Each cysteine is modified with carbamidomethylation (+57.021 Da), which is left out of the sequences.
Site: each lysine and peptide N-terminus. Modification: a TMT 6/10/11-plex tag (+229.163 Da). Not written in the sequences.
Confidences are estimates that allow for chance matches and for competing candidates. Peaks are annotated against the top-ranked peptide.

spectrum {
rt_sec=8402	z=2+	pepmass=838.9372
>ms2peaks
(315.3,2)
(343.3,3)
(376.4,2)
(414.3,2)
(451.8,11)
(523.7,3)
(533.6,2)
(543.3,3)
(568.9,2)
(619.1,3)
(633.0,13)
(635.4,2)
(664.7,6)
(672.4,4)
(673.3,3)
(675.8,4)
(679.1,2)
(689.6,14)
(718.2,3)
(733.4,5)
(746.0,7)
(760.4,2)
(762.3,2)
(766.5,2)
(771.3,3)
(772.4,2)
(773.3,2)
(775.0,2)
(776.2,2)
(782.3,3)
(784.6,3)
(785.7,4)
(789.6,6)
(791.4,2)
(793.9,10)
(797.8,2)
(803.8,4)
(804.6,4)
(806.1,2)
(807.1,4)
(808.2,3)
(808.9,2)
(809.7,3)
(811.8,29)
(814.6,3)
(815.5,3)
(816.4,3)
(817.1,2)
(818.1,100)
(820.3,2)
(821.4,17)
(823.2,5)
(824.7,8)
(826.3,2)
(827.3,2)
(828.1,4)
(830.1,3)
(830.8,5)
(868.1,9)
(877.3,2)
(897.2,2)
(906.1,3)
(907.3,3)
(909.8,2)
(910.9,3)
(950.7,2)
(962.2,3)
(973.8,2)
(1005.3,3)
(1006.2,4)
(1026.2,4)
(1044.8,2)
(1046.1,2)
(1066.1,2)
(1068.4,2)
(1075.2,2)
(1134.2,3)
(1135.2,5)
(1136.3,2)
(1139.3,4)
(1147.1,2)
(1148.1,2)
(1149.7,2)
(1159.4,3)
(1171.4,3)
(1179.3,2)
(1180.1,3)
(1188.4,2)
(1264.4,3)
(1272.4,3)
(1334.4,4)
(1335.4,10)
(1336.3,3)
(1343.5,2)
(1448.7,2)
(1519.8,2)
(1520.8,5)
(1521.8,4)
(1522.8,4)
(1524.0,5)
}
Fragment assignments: b1+ +I (343.3), b3+ +AE (543.3), b4+ +E (672.4), b5+ +V (771.3), b5+ 13C (772.4)
Best hit: IAEEVNCLLACR 90%
Elemental formula: C67[13C]4H122N19[15N]O22S2 | Monoisotopic mass: 1675.8589 Da | Mass error: +0.6 ppm | Source protein: Nipped-B-like protein (NIPBL, Q6KC79) | Protein positions: 46-57 | Protein's organism: Homo sapiens | Observed mass: 1675.860 Da | Order taken from the database: A2-E3, N6-R12

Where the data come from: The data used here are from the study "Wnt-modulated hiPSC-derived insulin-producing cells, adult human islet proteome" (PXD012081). The sample comes from Homo sapiens. Digestion protease: trypsin. For these measurements the instrument was Orbitrap Fusion and fragmentation was done by CID. Fragments were measured at unit resolution, so match them within 0.5 m/z.